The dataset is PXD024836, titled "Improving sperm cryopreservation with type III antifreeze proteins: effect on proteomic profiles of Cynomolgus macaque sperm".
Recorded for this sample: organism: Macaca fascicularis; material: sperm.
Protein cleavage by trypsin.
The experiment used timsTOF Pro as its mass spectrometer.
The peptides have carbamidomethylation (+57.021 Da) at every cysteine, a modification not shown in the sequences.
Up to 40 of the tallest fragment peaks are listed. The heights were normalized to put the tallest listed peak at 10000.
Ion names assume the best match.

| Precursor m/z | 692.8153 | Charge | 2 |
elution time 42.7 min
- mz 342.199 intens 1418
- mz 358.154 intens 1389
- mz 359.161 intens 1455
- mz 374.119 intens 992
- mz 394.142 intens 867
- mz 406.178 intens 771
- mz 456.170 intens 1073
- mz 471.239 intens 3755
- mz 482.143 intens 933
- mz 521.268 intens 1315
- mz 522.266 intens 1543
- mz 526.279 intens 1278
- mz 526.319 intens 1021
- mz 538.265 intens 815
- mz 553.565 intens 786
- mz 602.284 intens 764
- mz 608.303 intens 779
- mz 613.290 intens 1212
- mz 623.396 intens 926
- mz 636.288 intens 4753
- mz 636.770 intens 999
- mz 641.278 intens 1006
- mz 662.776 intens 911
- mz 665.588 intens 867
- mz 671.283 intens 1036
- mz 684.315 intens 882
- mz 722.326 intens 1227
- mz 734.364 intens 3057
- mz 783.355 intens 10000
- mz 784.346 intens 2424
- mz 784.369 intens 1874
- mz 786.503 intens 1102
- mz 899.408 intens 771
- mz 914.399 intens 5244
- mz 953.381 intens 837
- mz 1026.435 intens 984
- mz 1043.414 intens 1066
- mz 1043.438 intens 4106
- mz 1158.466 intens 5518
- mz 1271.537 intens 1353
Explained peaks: y5 at 521.268, y6 +D at 636.288, y7 +F at 783.355, y8 +M at 914.399, y9 +E at 1043.438, y10 +D at 1158.466, y11 +L at 1271.537, b3 +LLD at 342.199, b4 +E at 471.239, b5 +M at 602.284, parent-NH3²⁺ at 684.315, internal-MFD at 394.142
Best match: LLDEMFDSTASR 99%
Formula: C58H93N15O22S
Theoretical neutral mass: 1383.6340 Da
Matched intensity: 55%
Bond coverage: 7 of 11
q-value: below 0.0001
Measured neutral mass: 1383.616 Da